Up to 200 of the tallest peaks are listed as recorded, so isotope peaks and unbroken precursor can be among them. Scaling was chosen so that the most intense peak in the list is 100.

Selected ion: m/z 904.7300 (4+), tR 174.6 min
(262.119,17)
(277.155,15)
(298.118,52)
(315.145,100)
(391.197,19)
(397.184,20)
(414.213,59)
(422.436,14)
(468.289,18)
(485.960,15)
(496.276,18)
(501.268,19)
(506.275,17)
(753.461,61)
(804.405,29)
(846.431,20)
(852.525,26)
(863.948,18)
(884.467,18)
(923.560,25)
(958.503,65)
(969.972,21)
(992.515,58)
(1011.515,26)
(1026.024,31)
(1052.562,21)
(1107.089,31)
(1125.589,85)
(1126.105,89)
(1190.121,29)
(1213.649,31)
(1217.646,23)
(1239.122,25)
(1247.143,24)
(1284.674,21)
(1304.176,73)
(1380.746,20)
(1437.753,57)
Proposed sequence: WQVIDTPGILDQPLEDRNTIEMQAVTALAHLK 0.90
Calculated monoisotopic mass: 3614.8767 Da
Precursor mass error: +3.9 ppm
Intensity explained: 49%
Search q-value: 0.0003
Protein: Nucleolar GTP-binding protein 1 (nog-1, O44411)
Species: Caenorhabditis elegans
Stretches of unproven order: W1-Q2, I4-T6, P7-L10, D11-Q12, P13-Q23, T26-L28, A29-K32
Fragment annotation:
b2 315.145
y20(2+) 1125.589
y26(3+) 958.503
y7 753.461
b3 414.213
b9-H2O 992.515
b2-NH3 298.118
y8 852.525
y18-H2O(2+) 1011.515
y9 923.560
y22(2+) 1247.143
b3-NH3 397.184
y4 468.289
internal PGILD 496.276

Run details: The sample was sourced from Caenorhabditis elegans. Conditions of this sample: material: whole worms; extract: tryptic digest of worm lysate. The protein sample was treated with trypsin for digestion. The instrument was Q Exactive.